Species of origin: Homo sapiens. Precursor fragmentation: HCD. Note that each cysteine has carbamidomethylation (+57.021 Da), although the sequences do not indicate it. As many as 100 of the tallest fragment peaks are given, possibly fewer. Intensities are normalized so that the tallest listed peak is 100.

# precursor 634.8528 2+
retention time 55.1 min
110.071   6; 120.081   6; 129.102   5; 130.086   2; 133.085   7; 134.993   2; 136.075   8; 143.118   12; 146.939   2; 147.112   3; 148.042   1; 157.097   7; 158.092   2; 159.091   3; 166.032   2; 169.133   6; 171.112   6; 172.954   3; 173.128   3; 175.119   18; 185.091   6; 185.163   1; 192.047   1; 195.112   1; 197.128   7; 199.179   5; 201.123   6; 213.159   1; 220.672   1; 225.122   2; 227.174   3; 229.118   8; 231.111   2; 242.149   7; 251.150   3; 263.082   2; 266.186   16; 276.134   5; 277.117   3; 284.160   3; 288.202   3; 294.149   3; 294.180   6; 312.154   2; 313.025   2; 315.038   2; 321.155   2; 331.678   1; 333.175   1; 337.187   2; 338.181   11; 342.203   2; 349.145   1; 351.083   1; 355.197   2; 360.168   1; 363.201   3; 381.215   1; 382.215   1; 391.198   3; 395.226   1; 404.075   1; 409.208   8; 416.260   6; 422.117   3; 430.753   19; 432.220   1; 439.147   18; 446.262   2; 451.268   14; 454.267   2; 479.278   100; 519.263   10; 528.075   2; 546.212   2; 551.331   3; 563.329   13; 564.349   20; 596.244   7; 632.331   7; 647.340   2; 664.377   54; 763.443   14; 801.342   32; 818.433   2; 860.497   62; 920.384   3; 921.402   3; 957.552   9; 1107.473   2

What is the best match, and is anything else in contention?
1) (pyro)-QLSPPVTFQLR 0.99

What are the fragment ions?
120.081,imm. F
157.097,internal SP-CO
158.092,y1-NH3
173.128,internal LS-CO
175.119,y1
185.091,internal SP
195.112,internal PP
197.128,a2
201.123,internal LS
225.122,b2
242.149,internal QL
276.134,internal FQ
284.160,a3
288.202,y2
294.180,internal PPV
312.154,b3
381.215,a4
391.198,b4-H2O
395.226,internal LSPP
409.208,b4
416.260,y3
430.753,y7(2+)
479.278,y8(2+)
563.329,y4
664.377,y5
763.443,y6
860.497,y7
957.552,y8